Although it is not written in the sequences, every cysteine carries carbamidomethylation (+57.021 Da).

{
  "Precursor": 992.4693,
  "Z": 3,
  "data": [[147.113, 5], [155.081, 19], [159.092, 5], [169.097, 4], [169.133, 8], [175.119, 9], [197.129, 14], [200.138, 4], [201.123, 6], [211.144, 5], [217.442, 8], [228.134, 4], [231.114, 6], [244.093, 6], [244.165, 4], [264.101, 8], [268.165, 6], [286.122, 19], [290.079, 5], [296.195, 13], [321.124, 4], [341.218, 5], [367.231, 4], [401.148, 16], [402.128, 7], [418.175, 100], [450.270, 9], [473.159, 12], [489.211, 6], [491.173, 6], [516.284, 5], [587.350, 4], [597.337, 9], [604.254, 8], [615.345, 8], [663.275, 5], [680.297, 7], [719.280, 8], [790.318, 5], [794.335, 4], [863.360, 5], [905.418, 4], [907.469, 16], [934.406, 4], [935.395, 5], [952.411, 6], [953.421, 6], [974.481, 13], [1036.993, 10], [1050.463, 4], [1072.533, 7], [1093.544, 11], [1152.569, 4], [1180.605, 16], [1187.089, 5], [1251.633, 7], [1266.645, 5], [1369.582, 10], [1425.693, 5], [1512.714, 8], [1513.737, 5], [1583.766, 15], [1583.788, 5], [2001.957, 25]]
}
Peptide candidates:
  (carb)-SSDSALDALAGDFVASSSASSVHSAVSGPPR	0.35
Neutral mass: 2974.386 Da
Ion assignments: [(2001.957, "y21"), (907.469, "y9"), (1180.605, "y12"), (473.159, "b5-H2O"), (1093.544, "y23++"), (1036.993, "y22++"), (175.119, "y1"), (604.254, "b6"), (719.280, "b7"), (1512.714, "y16"), (1251.633, "y13"), (402.128, "b4-H2O"), (491.173, "b5"), (244.093, "internal AGD"), (1583.788, "y17"), (790.318, "b8"), (1425.693, "y15")]

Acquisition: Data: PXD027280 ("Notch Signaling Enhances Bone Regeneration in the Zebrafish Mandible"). Sample source (organism): Danio rerio. Experimental condition: material: regenerating mandible tissue. Enzyme: trypsin. Spectrometer: Q Exactive HF. These are deconvoluted peaks, so an ion of higher charge, the precursor included, can appear at its 1+ m/z.